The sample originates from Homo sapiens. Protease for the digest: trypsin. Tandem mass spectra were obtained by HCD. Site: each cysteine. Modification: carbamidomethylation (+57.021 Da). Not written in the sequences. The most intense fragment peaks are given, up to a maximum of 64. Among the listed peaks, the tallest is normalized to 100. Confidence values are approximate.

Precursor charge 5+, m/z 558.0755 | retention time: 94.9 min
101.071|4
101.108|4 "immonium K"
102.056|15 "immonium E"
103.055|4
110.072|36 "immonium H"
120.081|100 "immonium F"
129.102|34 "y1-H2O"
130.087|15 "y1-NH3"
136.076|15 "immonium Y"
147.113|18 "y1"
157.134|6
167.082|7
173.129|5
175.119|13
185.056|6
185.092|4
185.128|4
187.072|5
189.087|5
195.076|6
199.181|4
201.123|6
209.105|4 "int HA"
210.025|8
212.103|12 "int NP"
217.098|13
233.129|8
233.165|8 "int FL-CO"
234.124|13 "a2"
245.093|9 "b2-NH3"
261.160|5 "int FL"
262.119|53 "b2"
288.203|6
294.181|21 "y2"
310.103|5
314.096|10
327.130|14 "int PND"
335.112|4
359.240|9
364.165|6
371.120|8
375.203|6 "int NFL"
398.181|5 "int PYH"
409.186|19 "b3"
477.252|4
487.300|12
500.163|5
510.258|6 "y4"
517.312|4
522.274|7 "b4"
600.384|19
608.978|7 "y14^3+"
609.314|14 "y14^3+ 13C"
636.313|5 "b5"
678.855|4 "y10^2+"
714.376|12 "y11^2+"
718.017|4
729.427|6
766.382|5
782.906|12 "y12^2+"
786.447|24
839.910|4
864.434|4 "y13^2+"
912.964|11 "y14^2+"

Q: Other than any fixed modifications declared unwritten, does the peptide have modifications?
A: No modifications to list.

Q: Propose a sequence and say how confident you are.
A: FNFLNPNDPYHAYYRHKVSEFK 99%

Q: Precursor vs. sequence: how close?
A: From the calculated m/z, 558.0753, an error of +0.4 ppm follows.

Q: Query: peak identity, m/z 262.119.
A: Peak m/z 262.119 -> b2: the first 2 residues (FN), charge 1+.

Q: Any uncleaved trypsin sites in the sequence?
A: Missed cleavage count: 2; located after R15 and K17.